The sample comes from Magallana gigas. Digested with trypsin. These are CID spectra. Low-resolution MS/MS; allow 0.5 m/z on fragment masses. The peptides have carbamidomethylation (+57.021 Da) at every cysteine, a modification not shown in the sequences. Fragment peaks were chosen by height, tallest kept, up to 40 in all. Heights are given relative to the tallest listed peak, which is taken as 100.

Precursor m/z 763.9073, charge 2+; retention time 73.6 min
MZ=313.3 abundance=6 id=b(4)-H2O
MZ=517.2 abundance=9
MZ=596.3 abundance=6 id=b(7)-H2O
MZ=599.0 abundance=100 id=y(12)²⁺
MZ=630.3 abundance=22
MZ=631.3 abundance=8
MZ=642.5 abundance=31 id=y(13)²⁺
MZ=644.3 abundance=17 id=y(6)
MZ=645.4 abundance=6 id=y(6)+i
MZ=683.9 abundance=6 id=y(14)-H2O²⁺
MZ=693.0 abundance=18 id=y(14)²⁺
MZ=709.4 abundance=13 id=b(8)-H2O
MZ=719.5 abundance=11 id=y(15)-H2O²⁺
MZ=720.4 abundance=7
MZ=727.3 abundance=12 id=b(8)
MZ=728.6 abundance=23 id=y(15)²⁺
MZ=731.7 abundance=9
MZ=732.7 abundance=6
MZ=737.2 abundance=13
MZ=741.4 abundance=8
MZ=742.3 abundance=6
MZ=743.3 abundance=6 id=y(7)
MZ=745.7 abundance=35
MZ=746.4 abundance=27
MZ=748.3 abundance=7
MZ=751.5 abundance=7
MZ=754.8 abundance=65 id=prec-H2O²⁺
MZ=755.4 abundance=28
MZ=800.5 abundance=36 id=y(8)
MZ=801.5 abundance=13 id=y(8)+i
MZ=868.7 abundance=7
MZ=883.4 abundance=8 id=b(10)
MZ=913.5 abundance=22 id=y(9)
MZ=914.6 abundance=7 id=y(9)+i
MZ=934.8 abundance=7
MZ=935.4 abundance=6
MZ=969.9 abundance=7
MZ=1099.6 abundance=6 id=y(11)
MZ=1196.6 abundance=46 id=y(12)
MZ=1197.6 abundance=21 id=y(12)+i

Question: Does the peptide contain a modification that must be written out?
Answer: No, none to report.

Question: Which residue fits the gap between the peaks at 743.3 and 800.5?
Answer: They sit 57.2 apart, and that matches glycine (G) (residue mass 57.0).

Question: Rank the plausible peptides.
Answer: AATSPGELGVTIEGPK, very strong, 99%

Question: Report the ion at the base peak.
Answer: The m/z 599.0 peak is y(12)²⁺, meaning the last 12 residues (PGELGVTIEGPK), charge 2+.

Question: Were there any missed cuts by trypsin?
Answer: Zero missed sites.

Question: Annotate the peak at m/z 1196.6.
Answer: At m/z 1196.6 the ion is y(12), which denotes the last 12 residues (PGELGVTIEGPK), charge 1+.